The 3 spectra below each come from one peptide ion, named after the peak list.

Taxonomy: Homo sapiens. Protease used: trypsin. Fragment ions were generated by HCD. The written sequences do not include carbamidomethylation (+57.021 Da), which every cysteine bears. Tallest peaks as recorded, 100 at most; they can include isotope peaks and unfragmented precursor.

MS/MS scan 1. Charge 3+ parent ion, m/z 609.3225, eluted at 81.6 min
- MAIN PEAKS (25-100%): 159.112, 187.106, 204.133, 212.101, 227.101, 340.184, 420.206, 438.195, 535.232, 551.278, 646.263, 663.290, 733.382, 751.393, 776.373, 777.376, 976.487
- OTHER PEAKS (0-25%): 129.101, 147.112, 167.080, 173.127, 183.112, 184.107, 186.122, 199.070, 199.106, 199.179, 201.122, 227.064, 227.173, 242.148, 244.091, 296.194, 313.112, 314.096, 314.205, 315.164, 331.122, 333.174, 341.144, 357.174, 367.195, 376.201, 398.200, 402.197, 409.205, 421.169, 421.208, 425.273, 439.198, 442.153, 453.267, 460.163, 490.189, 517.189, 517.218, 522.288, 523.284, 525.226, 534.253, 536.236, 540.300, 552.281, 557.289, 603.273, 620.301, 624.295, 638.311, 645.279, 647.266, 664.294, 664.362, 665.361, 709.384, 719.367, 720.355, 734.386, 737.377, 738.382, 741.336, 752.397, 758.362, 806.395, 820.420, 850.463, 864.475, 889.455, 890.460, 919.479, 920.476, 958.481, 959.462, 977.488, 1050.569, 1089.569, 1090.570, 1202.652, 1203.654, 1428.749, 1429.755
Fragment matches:
y1 147.11
y2 204.13
y3 333.17
y4 420.21
y5 535.23
y6 663.29
y7 776.37
y8 889.46
y9 976.49
y10 1089.57
y11 1202.65
y13 1428.75
y15^2 820.42
b2 187.11
b4 398.20
b6 624.30
b7 737.38
b8 850.46
b10 1050.57
y1-H2O 129.10
y2-H2O 186.12
y3-H2O 315.16
y4-H2O 402.20
y5-H2O 517.22
y6-H2O 645.28
y6-NH3 646.26
y7-H2O 758.36
y9-H2O 958.48
y9-NH3 959.46
b7-H2O 719.37
b7-NH3 720.36
b9-H2O 919.48
a2 159.11
a7 709.38
int. LS-CO 173.13
int. LS-H2O 183.11
int. PN-CO 184.11
int. PE-CO 199.11
int. LL-CO 199.18
int. LS 201.12
int. PN 212.10
int. PE 227.10
int. LL 227.17
int. LQ 242.15
int. QN[Deamidated] 244.09
int. LLS-H2O 296.19
int. QN[Deamidated]S-H2O 313.11
int. LLS 314.21
int. QN[Deamidated]S 331.12
int. PEL 340.18
int. NPE 341.14
int. LQN[Deamidated] 357.17
int. PNPE 438.20
int. PELL 453.27
int. QN[Deamidated]SE 460.16
int. PELLS 540.30
int. PNPEL 551.28
int. PNPELL 664.36
y4+i 421.21
int. PNPE+i 439.20
y5+i 536.24
int. PNPEL+i 552.28
y6-NH3+i 647.27
y6+i 664.29
int. PNPELL+i 665.36
b7+i 738.38
y7+i 777.38
y8+i 890.46
b9-H2O+i 920.48
y9+i 977.49
y10+i 1090.57
y11+i 1203.65
y13+i 1429.76
First choice: VSPNPELLSLLQN[Deamidated]SEGK
Confidence: high, 95%

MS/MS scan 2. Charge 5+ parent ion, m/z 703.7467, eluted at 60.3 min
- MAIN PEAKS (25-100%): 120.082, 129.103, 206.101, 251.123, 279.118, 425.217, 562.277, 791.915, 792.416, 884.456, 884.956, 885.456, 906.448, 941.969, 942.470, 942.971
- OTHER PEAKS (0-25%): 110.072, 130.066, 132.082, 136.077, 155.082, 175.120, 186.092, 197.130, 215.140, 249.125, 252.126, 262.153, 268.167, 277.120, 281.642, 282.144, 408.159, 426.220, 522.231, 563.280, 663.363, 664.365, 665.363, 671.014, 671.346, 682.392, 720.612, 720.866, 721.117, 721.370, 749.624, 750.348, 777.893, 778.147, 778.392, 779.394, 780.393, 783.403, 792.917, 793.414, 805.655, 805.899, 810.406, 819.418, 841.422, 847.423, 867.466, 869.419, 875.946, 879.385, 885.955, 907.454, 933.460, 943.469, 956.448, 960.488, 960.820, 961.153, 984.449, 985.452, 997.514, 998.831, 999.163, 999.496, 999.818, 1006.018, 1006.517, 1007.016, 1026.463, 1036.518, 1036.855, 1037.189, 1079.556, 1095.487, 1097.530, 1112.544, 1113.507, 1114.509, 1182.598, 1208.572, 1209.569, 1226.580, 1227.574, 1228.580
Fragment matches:
y1 175.12
y2 262.15
y3 425.22
y4 562.28
y4^2 281.64
y7 819.42
y8 906.45
y10 1182.60
y13^2 791.92
y15^2 884.46
y16^2 941.97
y17^2 1006.02
y17^3 671.01
y24^3 960.49
y25^3 998.83
y26^3 1036.52
b2 279.12
b3 408.16
y13-NH3^2 783.40
y14-NH3^2 847.42
y15-NH3^2 875.95
y16-NH3^2 933.46
a2 251.12
int. FE-CO 249.13
int. FE 277.12
int. DYSR 522.23
imm(H) 110.07
imm(F) 120.08
imm(Y) 136.08
a2+i 252.13
y4^2+i 282.14
y3+i 426.22
y4+i 563.28
y17^3+i 671.35
y13^2+i 792.42
y13^2+2i 792.92
y13^2+3i 793.41
y15^2+i 884.96
y15^2+2i 885.46
y15^2+3i 885.96
y8+i 907.45
y16^2+i 942.47
y16^2+2i 942.97
y16^2+3i 943.47
y24^3+i 960.82
y24^3+2i 961.15
y25^3+i 999.16
y25^3+2i 999.50
y17^2+i 1006.52
y17^2+2i 1007.02
y26^3+i 1036.86
y26^3+2i 1037.19
First choice: MFEIDYSRDSFLKDGQPFRYISGSIHYSR
Confidence: very high, 99%

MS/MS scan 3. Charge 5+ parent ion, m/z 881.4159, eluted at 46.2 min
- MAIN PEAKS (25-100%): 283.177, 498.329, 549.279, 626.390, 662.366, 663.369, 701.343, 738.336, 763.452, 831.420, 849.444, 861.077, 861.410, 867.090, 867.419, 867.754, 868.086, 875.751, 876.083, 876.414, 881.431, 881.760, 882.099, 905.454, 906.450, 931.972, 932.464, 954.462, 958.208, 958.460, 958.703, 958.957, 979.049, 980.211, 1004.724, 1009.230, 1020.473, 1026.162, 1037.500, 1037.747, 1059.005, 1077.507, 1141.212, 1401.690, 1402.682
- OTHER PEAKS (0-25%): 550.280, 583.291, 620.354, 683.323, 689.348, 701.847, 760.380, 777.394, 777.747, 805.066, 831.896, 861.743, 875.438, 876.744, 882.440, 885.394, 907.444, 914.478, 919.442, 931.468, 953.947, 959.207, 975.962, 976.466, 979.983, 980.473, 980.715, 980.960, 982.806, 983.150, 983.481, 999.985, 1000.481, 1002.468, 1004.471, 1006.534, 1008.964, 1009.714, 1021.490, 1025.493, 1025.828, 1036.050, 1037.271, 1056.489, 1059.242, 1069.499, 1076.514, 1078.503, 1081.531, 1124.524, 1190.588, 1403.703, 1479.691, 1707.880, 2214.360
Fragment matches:
y4 549.28
y5 662.37
y6 777.39
y8 905.45
y9 1020.47
y10 1077.51
y11 1190.59
y13 1401.69
y13^2 701.34
y17^2 914.48
y19^2 1036.05
y27^3 1025.49
y9-H2O 1002.47
int. PGK 283.18
y4+i 550.28
y5+i 663.37
y13^2+i 701.85
y8+i 906.45
y27^3+i 1025.83
y27^3+2i 1026.16
y10+i 1078.50
y13+i 1402.68
First choice: NGSLDSPGKQDTEEDEEEDEKDKGKLKPNLGN[Deamidated]GADLPNYR
Confidence: high, 90%